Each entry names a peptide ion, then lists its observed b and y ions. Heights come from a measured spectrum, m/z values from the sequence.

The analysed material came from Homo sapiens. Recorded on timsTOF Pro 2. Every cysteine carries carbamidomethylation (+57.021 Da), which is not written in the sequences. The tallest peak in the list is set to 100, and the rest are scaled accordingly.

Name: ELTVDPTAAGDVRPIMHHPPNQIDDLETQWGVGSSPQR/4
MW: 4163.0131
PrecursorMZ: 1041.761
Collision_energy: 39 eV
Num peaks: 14
344.182 50 b3
443.250 45 b4
487.262 27 y4
558.277 73 b5
631.316 62 y6
655.330 36 b6
666.321 40 y12++
730.384 35 y7
787.406 100 y8
973.485 30 y9
1101.544 45 y10
1181.065 44 y21++
1481.722 46 b27++
1559.745 20 y14

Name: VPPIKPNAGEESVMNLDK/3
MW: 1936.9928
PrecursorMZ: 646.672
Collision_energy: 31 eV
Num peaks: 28
360.191 13 y6++
375.224 14 y3
437.761 18 b9++
468.229 16 y8++
489.267 7 y4
502.282 12 b10++
535.360 11 b5
610.320 15 b12++
620.307 24 y5
702.327 14 y13++
719.376 8 y6
746.456 10 b7
766.375 34 y14++
806.408 27 y7
817.493 10 b8
822.917 17 y15++
871.443 100 y16++
874.515 11 b9
919.969 40 y17++
935.450 9 y8
1003.557 2 b10
1064.493 16 y9
1121.514 8 y10
1132.600 7 b11
1192.551 6 y11
1219.632 8 b12
1403.647 10 y13
1531.742 5 y14

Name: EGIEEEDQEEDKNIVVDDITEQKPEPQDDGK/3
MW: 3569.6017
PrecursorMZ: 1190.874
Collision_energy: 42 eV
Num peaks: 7
659.299 100 y6
885.395 72 y8
956.960 86 y17++
1013.490 61 y9
1013.502 97 y18++
1141.548 83 y10
1192.085 59 y21++

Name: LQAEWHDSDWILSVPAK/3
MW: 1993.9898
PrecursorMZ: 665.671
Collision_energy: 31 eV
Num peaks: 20
242.150 33 b2
315.203 27 y3
414.271 20 y4
501.303 38 y5
614.387 100 y6
634.770 23 b10++
684.351 48 y12++
691.312 44 b11++
727.471 31 y7
747.854 50 b12++
777.391 46 y13++
841.912 32 y14++
877.431 31 y15++
880.395 3 b7
913.551 43 y8
941.460 22 y16++
1028.578 32 y9
1082.454 77 b9
1115.609 28 y10
1268.533 10 b10

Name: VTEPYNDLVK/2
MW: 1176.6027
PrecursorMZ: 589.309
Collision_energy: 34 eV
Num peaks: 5
246.181 64 y2
588.335 71 y5
751.398 61 y6
848.451 70 y7
977.494 100 y8

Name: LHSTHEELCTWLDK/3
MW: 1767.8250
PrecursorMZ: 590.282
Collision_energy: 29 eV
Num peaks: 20
251.150 51 b2
288.648 100 b5++
353.169 85 b6++
375.224 63 y3
411.694 65 y6++
417.691 92 b7++
474.233 55 b8++
554.248 74 b9++
576.289 42 b5
662.351 22 y5
665.808 80 y10++
705.331 31 b6
759.848 74 y12++
822.381 42 y6
828.378 42 y13++
834.374 42 b7
935.466 30 y7
947.458 31 b8
1064.508 24 y8
1193.551 32 y9

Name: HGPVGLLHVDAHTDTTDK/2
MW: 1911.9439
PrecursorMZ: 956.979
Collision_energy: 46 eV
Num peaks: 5
579.262 93 y5
674.398 100 b7
817.369 53 y7
1003.433 10 y9
1025.553 76 b10

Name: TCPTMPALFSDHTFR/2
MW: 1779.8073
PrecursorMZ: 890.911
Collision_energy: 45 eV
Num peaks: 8
460.186 84 b4
560.294 25 y4
591.227 69 b5
762.353 100 y6
909.421 57 y7
1022.505 52 y8
1093.542 21 y9
1190.595 34 y10

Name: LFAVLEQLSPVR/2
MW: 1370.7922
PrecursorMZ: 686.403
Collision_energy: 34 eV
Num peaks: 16
261.160 67 b2
332.197 32 b3
371.240 49 y3
431.265 46 b4
458.272 24 y4
544.349 34 b5
571.356 86 y5
673.392 39 b6
699.415 88 y6
801.451 20 b7
828.457 100 y7
914.535 31 b8
941.541 58 y8
1040.610 43 y9
1111.647 24 y10
1258.715 23 y11

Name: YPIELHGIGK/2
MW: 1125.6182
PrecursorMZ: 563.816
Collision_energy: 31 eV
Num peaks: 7
503.250 92 b4
624.383 97 y6
753.393 100 b6
753.425 70 y7
866.509 65 y8
923.499 7 b8
963.562 90 y9

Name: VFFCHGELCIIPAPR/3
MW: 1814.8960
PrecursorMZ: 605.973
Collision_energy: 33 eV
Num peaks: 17
440.262 100 y4
495.729 35 b8++
553.346 27 y5
554.243 24 b4
666.430 20 y6
691.302 17 b5
711.853 16 y12++
748.324 5 b6
785.387 20 y13++
826.460 15 y7
858.921 26 y14++
877.366 28 b7
939.544 13 y8
990.450 11 b8
1125.609 11 y10
1150.481 18 b9
1263.565 19 b10

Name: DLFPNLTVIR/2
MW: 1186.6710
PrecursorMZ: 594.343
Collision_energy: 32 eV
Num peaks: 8
229.118 40 b2
288.203 31 y2
387.271 16 y3
488.319 23 y4
601.403 38 y5
715.446 31 y6
812.499 100 y7
959.567 29 y8

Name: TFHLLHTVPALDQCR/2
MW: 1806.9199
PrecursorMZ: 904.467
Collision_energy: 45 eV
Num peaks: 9
386.182 100 b3
499.266 99 b4
612.350 53 b5
749.409 59 b6
762.356 39 y6
850.457 54 b7
859.409 42 y7
958.477 22 y8
1196.584 56 y10

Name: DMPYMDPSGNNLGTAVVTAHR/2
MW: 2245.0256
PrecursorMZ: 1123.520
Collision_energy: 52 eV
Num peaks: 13
312.178 72 y2
344.127 82 b3
484.263 96 y4
507.191 87 b4
583.331 69 y5
638.231 65 b5
682.399 59 y6
753.258 48 b6
753.437 62 y7
854.484 47 y8
911.506 25 y9
994.365 37 b9
1024.590 100 y10